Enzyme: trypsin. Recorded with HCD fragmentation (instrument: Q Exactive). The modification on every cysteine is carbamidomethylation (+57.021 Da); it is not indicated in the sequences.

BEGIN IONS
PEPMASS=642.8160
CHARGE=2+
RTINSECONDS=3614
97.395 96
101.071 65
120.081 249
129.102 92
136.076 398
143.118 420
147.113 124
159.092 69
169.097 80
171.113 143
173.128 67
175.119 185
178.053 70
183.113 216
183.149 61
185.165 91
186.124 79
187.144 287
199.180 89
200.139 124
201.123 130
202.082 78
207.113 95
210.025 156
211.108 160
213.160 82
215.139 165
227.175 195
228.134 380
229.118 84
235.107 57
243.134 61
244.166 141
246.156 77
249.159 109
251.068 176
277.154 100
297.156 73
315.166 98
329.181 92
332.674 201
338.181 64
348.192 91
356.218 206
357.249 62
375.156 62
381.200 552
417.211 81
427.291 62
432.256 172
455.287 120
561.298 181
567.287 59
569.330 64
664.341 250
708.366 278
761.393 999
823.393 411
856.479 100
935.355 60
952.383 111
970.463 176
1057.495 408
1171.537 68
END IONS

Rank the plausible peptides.
LNSFDFESVAR
Probability correct: 0.99

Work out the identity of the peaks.
Imm-F 120.081 | y_1 175.119 | a_2 200.139 | b_2-NH3 211.108 | b_2 228.134 | y_2 246.156 | b_3-H2O 297.156 | b_3 315.166 | y_4 432.256 | y_5 561.298 | y_6 708.366 | y_7 823.393 | y_8 970.463 | y_9 1057.495 | y_10 1171.537

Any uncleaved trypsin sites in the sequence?
Count: 0.

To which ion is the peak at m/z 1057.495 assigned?
Assignment for m/z 1057.495: y_9, i.e. the last 9 residues (SFDFESVAR), charge 1+.

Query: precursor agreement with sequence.
The calculated m/z comes out at 642.8146, for an error of +2.2 ppm.